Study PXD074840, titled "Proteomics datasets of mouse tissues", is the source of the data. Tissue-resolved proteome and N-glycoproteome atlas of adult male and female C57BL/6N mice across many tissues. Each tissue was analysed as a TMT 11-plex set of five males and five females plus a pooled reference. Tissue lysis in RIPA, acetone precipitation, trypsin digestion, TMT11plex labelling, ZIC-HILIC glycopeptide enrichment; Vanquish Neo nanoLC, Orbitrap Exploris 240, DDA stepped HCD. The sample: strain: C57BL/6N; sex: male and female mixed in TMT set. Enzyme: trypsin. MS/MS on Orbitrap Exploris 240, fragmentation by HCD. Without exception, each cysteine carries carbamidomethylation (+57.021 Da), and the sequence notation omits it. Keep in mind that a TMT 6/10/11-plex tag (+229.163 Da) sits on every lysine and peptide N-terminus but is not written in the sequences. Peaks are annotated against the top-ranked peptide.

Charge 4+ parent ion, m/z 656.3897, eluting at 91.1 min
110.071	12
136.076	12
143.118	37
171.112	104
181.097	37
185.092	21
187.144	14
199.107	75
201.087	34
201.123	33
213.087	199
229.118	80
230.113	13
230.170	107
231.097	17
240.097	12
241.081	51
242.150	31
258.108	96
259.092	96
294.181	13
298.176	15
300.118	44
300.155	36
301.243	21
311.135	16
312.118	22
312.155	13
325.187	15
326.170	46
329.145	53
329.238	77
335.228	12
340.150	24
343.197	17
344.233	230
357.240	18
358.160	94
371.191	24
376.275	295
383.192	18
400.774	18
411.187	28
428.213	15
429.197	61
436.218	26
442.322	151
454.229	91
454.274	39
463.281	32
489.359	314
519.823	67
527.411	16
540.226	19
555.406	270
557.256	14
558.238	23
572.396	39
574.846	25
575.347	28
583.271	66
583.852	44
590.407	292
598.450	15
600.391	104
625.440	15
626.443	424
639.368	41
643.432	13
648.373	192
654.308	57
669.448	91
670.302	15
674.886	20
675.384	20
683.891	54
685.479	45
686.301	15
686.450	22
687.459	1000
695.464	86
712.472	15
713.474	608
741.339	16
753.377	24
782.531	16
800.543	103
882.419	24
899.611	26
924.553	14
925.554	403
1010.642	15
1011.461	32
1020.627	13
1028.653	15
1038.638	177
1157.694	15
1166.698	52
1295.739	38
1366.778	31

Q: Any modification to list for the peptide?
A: No modifications to list.

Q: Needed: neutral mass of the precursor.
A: M = (m/z − 1.00728) × 4 = 2621.530 Da.

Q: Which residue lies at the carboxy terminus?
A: K = lysine.

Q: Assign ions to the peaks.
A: 376.28: y1 | 489.36: y2 | 590.41: y3 | 687.46: y4 | 344.23: y4^2 | 800.54: y5 | 400.77: y5^2 | 899.61: y6 | 1028.65: y7 | 1157.69: y8 | 329.24: b1 | 442.32: b2 | 555.41: b3 | 626.44: b4 | 713.47: b5 | 925.55: b7 | 1038.64: b8 | 1166.70: b9 | 1295.74: b10 | 1366.78: b11 | 572.40: y3-18 | 669.45: y4-18 | 335.23: y4-18^2 | 782.53: y5-18 | 1010.64: y7-18 | 695.46: b5-18 | 1020.63: b8-18 | 301.24: a1 | 527.41: a3 | 598.45: a4 | 685.48: a5 | 143.12: internal-AV-28 | 171.11: internal-AV | 181.10: internal-PT-18 | 185.09: internal-SP | 199.11: internal-PT | 201.09: internal-EA | 201.12: internal-DL-28 | 213.09: internal-PD | 229.12: internal-DL | 230.11: internal-QE-28 | 231.10: internal-EE-28 | 240.10: internal-QE-18 | 241.08: internal-EE-18 | 242.15: internal-LQ | 258.11: internal-QE | 259.09: internal-EE | 300.12: internal-SPD | 300.16: internal-EAV | 311.14: internal-QEA-18 | 326.17: internal-PDL | 329.15: internal-QEA | 340.15: internal-VEE-18 | 358.16: internal-VEE | 371.19: internal-LQE | 428.21: internal-QEAV | 429.20: internal-EAVE | 454.23: internal-PDLQ | 583.27: internal-PDLQE | 654.31: internal-PDLQEA | 230.17: intact tag

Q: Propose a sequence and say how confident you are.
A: VLLASPDLQEAVEEVLPTLK
Confidence: very high

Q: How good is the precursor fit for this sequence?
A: Theoretical m/z 656.3897; mass error 0.0 ppm.

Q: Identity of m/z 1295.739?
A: mz=1295.739; ion=b10; description=the first 10 residues (VLLASPDLQE), charge 1+

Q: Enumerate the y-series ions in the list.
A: y1, y2, y3, y4, y5, y6, y7 and y8.